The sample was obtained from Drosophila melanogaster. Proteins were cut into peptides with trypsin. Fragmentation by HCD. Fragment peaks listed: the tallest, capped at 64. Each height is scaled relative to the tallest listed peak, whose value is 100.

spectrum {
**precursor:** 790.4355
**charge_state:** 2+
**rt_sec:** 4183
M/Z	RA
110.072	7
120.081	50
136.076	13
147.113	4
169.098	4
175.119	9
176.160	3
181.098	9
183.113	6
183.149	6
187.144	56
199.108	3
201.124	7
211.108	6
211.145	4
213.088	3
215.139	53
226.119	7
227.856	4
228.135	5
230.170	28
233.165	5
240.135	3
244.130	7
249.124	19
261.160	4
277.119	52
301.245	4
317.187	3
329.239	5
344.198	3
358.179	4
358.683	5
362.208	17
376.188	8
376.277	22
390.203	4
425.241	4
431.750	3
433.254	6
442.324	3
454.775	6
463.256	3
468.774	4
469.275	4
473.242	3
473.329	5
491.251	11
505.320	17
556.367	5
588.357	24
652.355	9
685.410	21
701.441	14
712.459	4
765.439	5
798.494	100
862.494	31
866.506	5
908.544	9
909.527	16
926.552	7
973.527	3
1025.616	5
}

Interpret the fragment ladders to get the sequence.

Precursor m/z = 790.4355, charge = 2+, neutral mass = 1578.856 Da.

y ions read from the C-terminal end; the starting point is water plus a proton (19.018):
y1 376.277: +357.259 = K(+229.16)
y2 505.320: +129.043 = E
y3 652.355: +147.035 = M(+15.99)
y4 765.439: +113.084 = L/I
y5 862.494: +97.055 = P
MH+ minus the last y ion: 717.37 = residues not identified by this step

b series from the N-terminal end, starting value H+ (1.007):
b2 215.139: +214.132 = a gap consistent with L/I + T
b3 362.208: +147.069 = F
b4 491.251: +129.043 = E

Given the precursor mass, the b ion at 491.251 and the y ion at 862.494 break bonds that are 227.13 apart: a gap consistent with A + R, or L/I + N, or Q + V

Partial sequence: [gap 214.132]FE[gap 227.13]PLM[Oxidation]EK[TMT6plex]. Each L may be isoleucine.

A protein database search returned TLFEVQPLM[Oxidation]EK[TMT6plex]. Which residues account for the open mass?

214.132: TL, 214.132 by calculation
227.13: VQ, 227.127 by calculation
The whole peptide comes to 1578.853 Da, against 1578.856 measured.

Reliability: 0.99
Interpreted peaks: 798.49 y5-64, 187.14 a2, 215.14 b2, 120.08 F immonium, 862.49 y5, 230.17 cleaved tag, 588.36 y3-64, 376.28 y1, 505.32 y2, 362.21 b3, 701.44 y4-64, 491.25 b4, 652.36 y3, 376.19 FEV internal, 926.55 y6-64, 765.44 y4, 1025.62 y7-64, 390.20 LFE internal, 358.18 PLM[Oxidation] internal, 973.53 y6-17, 344.20 b3-18, 473.24 b4-18, 431.75 y5^2, 463.26 a4